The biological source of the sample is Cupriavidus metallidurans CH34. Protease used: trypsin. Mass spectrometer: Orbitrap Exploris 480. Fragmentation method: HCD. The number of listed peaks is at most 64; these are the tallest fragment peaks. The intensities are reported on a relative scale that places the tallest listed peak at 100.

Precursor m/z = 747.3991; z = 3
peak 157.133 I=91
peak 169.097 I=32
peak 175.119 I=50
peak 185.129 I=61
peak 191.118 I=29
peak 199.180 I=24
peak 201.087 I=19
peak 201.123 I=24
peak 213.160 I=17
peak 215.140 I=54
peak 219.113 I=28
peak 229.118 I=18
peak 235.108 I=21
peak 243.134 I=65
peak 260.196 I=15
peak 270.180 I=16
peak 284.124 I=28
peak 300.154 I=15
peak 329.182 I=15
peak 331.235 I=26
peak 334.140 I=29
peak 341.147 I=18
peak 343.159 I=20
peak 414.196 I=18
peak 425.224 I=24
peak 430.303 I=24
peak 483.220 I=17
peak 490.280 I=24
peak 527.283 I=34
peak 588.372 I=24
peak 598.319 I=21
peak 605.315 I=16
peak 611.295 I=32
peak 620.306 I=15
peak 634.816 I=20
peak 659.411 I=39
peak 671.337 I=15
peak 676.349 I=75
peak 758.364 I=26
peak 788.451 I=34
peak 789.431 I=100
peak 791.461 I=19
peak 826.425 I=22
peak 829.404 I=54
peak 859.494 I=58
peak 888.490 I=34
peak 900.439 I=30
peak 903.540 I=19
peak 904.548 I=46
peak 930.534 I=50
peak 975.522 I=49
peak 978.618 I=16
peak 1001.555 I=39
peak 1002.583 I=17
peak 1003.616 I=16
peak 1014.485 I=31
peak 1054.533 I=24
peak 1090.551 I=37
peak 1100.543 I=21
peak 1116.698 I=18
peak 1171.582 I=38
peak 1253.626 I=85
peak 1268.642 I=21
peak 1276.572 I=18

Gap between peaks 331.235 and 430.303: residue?
The step is 99.068; valine (V) has residue mass 99.068 and matches it.

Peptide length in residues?
Peptide length = 24 residues.

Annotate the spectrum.
157.13 = a2 | 185.13 = b2 | 260.20 = y2 | 300.15 = IAD internal | 329.18 = ASAV internal | 331.24 = y3 | 343.16 = LDN internal | 414.20 = LDNA internal | 430.30 = y4 | 527.28 = b6 | 588.37 = y6 | 598.32 = b7 | 659.41 = y7 | 788.45 = y8 | 826.43 = b9 | 859.49 = y9 | 930.53 = y10 | 1001.56 = y11 | 1054.53 = b11

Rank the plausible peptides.
AIADGVALDLDNAAAAEASAVALK (confidence 99%)
Probable co-eluting peptide: LEYDSVLADMLAR, 2+, precursor 748.38. Ions: 175.12 = y1 | 243.13 = b2 | 490.28 = y4 | 676.35 = y6 | 789.43 = y7 | 1090.55 = y10 | 1253.63 = y11